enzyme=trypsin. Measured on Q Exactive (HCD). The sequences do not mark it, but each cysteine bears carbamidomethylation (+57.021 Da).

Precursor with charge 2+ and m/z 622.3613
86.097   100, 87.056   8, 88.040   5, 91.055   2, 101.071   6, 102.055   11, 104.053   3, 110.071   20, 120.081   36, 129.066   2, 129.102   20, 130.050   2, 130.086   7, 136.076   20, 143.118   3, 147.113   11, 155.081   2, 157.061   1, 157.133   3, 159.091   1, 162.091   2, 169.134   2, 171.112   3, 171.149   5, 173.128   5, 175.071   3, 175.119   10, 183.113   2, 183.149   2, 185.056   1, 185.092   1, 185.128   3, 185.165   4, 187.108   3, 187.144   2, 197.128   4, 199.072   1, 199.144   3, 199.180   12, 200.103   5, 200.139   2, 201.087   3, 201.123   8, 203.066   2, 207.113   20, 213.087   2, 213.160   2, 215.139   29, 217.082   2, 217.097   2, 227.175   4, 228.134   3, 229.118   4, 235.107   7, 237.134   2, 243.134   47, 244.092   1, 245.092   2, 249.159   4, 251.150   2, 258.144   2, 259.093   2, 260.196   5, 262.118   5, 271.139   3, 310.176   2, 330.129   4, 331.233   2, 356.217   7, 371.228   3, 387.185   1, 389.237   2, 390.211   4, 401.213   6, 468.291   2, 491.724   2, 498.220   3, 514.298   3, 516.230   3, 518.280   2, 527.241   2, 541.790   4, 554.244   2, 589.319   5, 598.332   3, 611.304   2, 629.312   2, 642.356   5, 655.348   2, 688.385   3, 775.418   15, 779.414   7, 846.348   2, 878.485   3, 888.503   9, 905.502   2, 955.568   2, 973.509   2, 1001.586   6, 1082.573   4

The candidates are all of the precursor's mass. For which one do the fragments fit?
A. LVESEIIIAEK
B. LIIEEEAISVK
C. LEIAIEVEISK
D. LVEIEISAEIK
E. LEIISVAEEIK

Option E.

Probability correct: 0.99
Fragment assignments: 86.097 is immonium L/I, 102.055 is immonium E, 129.102 is y1-H2O, 130.086 is y1-NH3, 143.118 is int(VA-CO), 147.113 is y1, 171.112 is int(VA), 173.128 is int(IS-CO), 183.113 is int(IS-H2O), 187.108 is int(SV), 199.180 is int(II-CO), 201.087 is int(AE), 201.123 is int(IS), 215.139 is a2, 227.175 is int(II), 243.134 is b2, 258.144 is int(SVA), 259.093 is int(EE), 260.196 is y2, 330.129 is int(AEE), 356.217 is b3, 371.228 is y3-H2O, 387.185 is int(SVAE), 389.237 is y3, 518.280 is y4, 589.319 is y5, 688.385 is y6, 775.418 is y7, 888.503 is y8, 1001.586 is y9